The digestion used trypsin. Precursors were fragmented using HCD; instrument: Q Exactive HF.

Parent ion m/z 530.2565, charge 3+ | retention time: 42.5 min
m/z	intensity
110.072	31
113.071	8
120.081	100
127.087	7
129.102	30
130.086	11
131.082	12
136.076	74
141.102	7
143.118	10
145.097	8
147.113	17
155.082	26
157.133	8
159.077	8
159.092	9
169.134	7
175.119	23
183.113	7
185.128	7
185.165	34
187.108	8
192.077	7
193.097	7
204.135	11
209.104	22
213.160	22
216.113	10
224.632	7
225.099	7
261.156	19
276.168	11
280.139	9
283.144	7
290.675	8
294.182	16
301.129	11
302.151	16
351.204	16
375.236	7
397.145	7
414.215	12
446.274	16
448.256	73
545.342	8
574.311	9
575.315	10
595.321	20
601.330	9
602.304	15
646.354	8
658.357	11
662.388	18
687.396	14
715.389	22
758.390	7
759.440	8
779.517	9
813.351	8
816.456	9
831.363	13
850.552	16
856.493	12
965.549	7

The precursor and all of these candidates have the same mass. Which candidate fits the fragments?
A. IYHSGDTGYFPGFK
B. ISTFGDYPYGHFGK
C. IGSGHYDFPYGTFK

A

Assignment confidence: very strong, 99%
Annotated peaks: 110.072 is H immonium, 120.081 is F immonium, 127.087 is internal-PG-CO, 129.102 is y1-H2O, 130.086 is y1-NH3, 131.082 is internal-TG-CO, 136.076 is Y immonium, 147.113 is y1, 155.082 is internal-PG, 159.077 is internal-TG, 224.632 is y4++, 225.099 is internal-HS, 294.182 is y2, 301.129 is internal-YH, 302.151 is internal-FPG, 351.204 is y3, 397.145 is internal-HSGD, 414.215 is b3, 448.256 is y4, 595.321 is y5, 758.390 is y6, 813.351 is b8-H2O, 831.363 is b8